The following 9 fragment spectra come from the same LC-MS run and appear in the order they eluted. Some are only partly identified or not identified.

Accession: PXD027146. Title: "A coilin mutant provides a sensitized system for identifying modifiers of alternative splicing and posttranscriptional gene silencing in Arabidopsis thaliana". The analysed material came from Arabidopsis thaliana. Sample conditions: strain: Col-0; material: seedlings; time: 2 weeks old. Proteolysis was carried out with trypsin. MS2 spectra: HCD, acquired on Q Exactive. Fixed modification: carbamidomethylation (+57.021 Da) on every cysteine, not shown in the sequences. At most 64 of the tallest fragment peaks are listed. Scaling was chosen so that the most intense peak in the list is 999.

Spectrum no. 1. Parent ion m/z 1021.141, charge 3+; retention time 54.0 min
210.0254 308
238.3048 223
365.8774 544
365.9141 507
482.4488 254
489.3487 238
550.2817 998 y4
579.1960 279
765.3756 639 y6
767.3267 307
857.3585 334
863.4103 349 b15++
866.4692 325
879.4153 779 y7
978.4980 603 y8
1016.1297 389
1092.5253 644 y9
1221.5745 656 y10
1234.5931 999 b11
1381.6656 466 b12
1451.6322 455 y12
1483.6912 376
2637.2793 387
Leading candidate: AVYECLRGGLDFTKDDENVNSQPFMR, strong, 90%
Monoisotopic mass: 3060.4070 Da
Observed mass: 3060.401 Da

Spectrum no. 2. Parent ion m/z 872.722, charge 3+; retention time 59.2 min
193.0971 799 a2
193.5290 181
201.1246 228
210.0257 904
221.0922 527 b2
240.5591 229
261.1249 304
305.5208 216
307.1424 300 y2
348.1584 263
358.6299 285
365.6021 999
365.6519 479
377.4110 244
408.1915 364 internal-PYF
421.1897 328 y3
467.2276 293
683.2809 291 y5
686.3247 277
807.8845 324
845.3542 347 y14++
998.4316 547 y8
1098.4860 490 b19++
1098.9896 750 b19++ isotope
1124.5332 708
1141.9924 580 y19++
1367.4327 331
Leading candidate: GYISPYFVTDSEKMSVEFDNCK, strong, 90%
Monoisotopic mass: 2615.1560 Da
Observed mass: 2615.144 Da

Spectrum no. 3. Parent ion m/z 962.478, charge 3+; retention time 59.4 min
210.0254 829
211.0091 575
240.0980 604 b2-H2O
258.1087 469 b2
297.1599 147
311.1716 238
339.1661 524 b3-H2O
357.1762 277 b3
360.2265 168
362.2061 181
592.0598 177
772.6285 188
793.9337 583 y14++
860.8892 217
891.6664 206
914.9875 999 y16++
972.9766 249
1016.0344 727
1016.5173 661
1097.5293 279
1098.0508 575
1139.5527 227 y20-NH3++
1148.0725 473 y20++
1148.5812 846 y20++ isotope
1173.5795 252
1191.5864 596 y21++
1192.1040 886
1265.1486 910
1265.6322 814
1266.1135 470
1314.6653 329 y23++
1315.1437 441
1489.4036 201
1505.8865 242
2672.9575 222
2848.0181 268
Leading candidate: EQVFSTYSDNQPGVLIQVYEGERAR, strong, 90%
Monoisotopic mass: 2884.3992 Da
Observed mass: 2884.412 Da

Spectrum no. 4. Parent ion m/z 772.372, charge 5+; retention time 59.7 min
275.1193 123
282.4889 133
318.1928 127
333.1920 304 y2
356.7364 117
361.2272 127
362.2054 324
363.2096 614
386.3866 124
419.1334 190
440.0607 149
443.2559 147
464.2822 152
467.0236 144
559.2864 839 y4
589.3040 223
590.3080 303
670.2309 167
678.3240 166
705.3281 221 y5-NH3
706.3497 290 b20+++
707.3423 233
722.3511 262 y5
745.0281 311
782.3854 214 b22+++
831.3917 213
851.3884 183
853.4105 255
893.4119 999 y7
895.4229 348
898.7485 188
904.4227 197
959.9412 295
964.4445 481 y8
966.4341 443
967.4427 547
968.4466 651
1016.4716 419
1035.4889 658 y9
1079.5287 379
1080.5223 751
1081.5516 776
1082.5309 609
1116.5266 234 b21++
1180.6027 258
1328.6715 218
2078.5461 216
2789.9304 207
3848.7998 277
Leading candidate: SLLEEDAIRVGGTNHSHATQDLYDSIAAGNYPEWK, strong, 90%
Monoisotopic mass: 3856.8293 Da
Observed mass: 3856.824 Da

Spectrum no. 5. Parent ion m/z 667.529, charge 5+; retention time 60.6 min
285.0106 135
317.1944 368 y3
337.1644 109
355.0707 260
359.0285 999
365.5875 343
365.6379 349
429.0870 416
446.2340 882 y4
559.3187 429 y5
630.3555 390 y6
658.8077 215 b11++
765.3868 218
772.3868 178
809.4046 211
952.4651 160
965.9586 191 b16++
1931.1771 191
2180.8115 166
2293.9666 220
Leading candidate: KGVDEFPFCVHLVSWEKENVSSEALEAAR, weak, 60%; else none of these, weak, 40%
Observed mass: 3332.609 Da

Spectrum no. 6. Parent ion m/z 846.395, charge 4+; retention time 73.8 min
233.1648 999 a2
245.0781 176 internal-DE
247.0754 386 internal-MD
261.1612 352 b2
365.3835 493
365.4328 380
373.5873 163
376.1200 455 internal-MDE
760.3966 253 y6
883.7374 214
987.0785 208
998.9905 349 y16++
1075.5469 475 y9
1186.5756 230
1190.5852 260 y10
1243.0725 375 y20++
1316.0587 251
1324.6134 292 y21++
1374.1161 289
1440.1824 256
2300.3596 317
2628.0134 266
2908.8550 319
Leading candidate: FIMDEVYDMELYEWTKVDISDEAQKER, strong, 90%
Monoisotopic mass: 3381.5421 Da
Observed mass: 3381.551 Da

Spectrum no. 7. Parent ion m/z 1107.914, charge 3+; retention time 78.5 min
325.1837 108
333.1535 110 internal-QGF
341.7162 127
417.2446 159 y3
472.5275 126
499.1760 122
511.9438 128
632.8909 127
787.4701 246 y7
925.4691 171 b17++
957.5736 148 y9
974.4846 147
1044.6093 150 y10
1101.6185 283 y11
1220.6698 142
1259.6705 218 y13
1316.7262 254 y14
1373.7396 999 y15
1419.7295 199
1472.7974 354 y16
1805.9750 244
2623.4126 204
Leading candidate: KLADNCTGLQGFLVFNAVGGGTGSGLGSLLLER, strong, 90%
Monoisotopic mass: 3320.7187 Da
Observed mass: 3320.720 Da

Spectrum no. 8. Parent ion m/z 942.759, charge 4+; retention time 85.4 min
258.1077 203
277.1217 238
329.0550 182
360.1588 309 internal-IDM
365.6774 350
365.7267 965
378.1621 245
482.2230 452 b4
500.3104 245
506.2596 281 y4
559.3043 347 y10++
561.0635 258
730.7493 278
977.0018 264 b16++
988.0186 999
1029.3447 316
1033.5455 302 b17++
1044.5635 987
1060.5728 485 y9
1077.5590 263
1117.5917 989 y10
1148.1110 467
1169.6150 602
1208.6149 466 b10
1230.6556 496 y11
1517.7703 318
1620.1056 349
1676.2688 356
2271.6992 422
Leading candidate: (-17.03)-QIEQIYLHSLPVKEYQIIDMLIGPTLKDEVMK, strong, 90%
Monoisotopic mass: 3766.9929 Da
Observed mass: 3767.007 Da

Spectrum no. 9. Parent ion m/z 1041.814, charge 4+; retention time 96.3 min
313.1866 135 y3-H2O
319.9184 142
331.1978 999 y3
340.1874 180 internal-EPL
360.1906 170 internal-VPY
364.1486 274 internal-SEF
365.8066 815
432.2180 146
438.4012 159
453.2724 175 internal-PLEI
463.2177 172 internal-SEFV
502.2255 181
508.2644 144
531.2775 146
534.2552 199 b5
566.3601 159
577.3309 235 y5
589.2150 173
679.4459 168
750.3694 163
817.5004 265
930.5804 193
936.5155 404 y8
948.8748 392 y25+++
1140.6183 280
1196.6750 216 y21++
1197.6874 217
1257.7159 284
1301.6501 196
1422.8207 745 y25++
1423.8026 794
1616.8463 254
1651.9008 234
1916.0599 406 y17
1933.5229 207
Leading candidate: GISEFVVMAADAEPLEILLHLPLLAEDKNVPYVFVPSK, weak, 60%; else none of these, weak, 40%
Observed mass: 4163.227 Da